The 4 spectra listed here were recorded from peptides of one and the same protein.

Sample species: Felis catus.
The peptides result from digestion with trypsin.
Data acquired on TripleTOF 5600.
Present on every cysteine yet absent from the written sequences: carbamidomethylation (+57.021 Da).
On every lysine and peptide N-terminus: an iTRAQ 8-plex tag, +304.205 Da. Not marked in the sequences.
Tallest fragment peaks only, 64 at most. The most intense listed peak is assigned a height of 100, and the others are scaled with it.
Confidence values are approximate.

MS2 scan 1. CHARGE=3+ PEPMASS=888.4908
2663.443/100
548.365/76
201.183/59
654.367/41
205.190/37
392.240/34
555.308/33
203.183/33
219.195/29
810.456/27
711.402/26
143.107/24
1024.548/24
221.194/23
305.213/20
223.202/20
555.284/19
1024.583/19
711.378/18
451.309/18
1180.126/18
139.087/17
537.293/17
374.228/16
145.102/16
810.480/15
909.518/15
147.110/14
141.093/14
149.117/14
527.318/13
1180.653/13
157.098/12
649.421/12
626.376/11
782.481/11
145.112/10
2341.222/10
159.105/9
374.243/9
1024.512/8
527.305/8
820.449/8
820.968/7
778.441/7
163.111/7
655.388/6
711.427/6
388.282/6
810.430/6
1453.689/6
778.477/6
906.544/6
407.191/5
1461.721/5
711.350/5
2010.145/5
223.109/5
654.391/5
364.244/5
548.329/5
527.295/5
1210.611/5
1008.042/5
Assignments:
451.309	y1
548.365	y2
820.449	y9^2+
392.240	b1
555.308	b2
654.367	b3
810.456	b5
909.518	b6
1024.548	b7
1210.611	b9
1453.689	b11
537.293	b2-H2O
364.244	a1
527.305	a2
626.376	a3
2663.443	precursor
Assignment: SYVGVVDGENEKETPK
Reliability: 0.99

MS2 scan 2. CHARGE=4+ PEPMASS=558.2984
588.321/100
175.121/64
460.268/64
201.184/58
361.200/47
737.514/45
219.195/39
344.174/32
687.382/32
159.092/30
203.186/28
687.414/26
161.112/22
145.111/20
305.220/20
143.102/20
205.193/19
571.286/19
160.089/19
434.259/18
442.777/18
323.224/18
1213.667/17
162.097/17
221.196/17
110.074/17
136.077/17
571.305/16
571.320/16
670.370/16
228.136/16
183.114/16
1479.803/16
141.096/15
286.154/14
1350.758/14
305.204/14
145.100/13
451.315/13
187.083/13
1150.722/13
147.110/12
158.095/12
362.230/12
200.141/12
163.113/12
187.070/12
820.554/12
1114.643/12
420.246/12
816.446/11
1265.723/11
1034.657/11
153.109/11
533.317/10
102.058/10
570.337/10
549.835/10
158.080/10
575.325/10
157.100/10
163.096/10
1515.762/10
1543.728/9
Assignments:
175.121	y1
361.200	y2
460.268	y3
588.321	y4
687.382	y5
816.446	y6
737.514	b1
442.777	b2^2+
549.835	b4^2+
1213.667	b5
158.095	y1-NH3
344.174	y2-NH3
571.305	y4-NH3
286.154	y4-NH3^2+
670.370	y5-NH3
820.554	b2-CH4SO
434.259	b2-NH3^2+
1350.758	b8-CH4SO
1479.803	b9-CH4SO
187.070	internal-GE
200.141	internal-VQ-CO
228.136	internal-VQ
159.092	imm(W)
Assignment: KM[Oxidation]VDDGSGEVQVWR
Reliability: 0.99

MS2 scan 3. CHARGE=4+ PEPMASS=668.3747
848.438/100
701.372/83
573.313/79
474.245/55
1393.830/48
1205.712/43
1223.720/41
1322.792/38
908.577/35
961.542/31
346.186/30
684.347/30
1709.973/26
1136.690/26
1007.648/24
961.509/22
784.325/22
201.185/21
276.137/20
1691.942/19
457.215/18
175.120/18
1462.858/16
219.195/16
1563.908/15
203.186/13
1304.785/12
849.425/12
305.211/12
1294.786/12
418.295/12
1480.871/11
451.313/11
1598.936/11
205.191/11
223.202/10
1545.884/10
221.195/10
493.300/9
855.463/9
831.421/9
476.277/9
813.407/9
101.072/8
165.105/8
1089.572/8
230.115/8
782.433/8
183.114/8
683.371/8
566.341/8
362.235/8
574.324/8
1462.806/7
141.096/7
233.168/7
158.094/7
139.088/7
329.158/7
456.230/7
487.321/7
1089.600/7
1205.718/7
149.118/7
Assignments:
175.120	y1
346.186	y3
474.245	y4
573.313	y5
701.372	y6
848.438	y7
961.509	y8
1089.572	y9
362.235	b1
476.277	b2
908.577	b3
1007.648	b4
1136.690	b5
1223.720	b6
1322.792	b7
1393.830	b8
1480.871	b9
1709.973	b11
158.094	y1-NH3
329.158	y3-NH3
456.230	y4-H2O
457.215	y4-NH3
684.347	y6-NH3
831.421	y7-NH3
1089.600	y17-NH3^2+
1205.712	b6-H2O
1304.785	b7-H2O
1462.858	b9-H2O
1563.908	b10-H2O
1691.942	b11-H2O
230.115	internal-TQ
276.137	internal-FQ
101.072	imm(Q)
305.211	cleaved tag
Assignment: GNKVESVASTQLFQVQGNR
Reliability: 0.99

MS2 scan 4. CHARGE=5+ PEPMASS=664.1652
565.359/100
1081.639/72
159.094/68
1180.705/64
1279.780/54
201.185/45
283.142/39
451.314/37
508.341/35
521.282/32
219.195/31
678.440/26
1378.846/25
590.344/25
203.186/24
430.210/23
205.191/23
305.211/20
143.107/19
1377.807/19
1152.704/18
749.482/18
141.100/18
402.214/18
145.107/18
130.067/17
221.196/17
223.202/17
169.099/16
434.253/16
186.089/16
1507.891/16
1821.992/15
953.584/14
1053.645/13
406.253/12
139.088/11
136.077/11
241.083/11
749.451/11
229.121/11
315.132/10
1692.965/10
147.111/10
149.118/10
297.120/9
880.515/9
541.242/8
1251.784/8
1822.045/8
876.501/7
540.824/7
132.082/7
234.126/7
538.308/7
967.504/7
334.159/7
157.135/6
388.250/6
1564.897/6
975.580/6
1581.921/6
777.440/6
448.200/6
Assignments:
451.314	y1
508.341	y2
565.359	y3
678.440	y4
749.482	y5
880.515	y6
406.253	b1
521.282	b2
953.584	b3
1081.639	b4
1180.705	b5
1279.780	b6
1378.846	b7
1507.891	b8
1564.897	b9
1692.965	b10
1821.992	b11
1053.645	a4
1251.784	a6
159.094	imm(W)
305.211	cleaved tag
Assignment: TDKQVVVEGQEPANFWMALGGK
Reliability: 0.99

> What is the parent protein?
Villin-1 (VIL1, A0ABI7YPH3).

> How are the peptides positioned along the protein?
SYVGVVDGENEKETPK (206-221), KMVDDGSGEVQVWR (391-404), GNKVESVASTQLFQVQGNR (506-524), TDKQVVVEGQEPANFWMALGGK (580-601).

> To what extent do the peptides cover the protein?
9% coverage, from 71 of 827 residues.